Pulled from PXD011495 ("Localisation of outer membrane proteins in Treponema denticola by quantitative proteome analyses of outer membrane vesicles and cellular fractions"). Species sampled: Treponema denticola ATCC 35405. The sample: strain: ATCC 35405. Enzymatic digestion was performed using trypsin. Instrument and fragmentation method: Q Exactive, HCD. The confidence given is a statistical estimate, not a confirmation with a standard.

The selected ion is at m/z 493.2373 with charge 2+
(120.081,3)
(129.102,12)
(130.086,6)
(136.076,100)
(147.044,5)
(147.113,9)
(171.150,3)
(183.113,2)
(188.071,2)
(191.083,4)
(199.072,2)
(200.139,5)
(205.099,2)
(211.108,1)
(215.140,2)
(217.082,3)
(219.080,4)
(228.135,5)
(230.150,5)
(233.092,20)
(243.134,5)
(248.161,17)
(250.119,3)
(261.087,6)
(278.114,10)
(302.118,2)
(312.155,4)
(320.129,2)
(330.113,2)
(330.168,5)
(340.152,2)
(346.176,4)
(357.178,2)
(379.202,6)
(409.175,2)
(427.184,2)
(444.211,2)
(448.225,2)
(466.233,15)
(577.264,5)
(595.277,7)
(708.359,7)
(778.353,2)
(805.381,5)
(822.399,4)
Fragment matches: 147.11 [y_1], 248.16 [y_2], 379.20 [y_3], 466.23 [y_4], 595.28 [y_5], 708.36 [y_6], 822.40 [y_7], 278.11 [b_2], 129.10 [y_1-18], 130.09 [y_1-17], 230.15 [y_2-18], 448.23 [y_4-18], 577.26 [y_5-18], 805.38 [y_7-17], 261.09 [b_2-17], 250.12 [a_2], 191.08 [internal-SM-28], 199.07 [internal-ES-18], 200.14 [internal-NL-28], 215.14 [internal-LE-28], 217.08 [internal-ES], 219.08 [internal-SM], 228.14 [internal-NL], 243.13 [internal-LE], 302.12 [internal-SMT-18], 312.16 [internal-LES-18], 320.13 [internal-SMT], 330.17 [internal-LES], 357.18 [internal-NLE], 444.21 [internal-NLES], 136.08 [immonium Y]
Candidates, best first:
1. YNLESMTK [very high, 99%]
Modified residues: none; Mass error: +1.4 ppm; Share of listed intensity explained: 84%; Bonds covered: 7 of 7; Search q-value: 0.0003; Protein's organism: Treponema denticola; Observed mass: 984.460 Da; Stretches of unproven order: none